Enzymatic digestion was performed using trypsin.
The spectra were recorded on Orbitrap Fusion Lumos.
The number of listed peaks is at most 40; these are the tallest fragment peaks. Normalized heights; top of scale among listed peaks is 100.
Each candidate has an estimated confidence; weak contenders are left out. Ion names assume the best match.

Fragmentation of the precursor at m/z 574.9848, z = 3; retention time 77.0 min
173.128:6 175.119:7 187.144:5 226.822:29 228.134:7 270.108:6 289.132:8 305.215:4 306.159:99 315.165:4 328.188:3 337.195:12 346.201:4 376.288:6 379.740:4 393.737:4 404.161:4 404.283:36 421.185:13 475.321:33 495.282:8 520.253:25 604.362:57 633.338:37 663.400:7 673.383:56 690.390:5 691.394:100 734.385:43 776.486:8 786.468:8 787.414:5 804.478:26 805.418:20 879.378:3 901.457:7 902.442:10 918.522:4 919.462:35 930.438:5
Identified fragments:
175.119	y1 +R
306.159	y2 +M
421.185	y3 +D
520.253	y4 +V
633.338	y5 +L
734.385	y6 +T
805.418	y7 +A
919.462	y8 +N
404.283	b1 +[TMTpro]-V
475.321	b2 +A
604.362	b3 +E
691.394	b4 +S
804.478	b5 +L
918.522	b6 +N
289.132	y2-NH3
404.161	y3-NH3
787.414	y7-H2O
901.457	y8-H2O
902.442	y8-NH3
673.383	b4-H2O
786.468	b5-H2O
376.288	a1
663.400	a4
776.486	a5
228.134	internal LN
315.165	internal SLN
328.188	internal LVD
305.215	intact tag
Proposed peptide: [TMTpro]-VAESLNATLVDMR (confidence 99%)
Modifications: a TMTpro tag on the N-terminus
Precursor mass error: +1.1 ppm
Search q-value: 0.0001
Precursor neutral mass: 1721.933 Da
Residues whose order the peaks leave open: none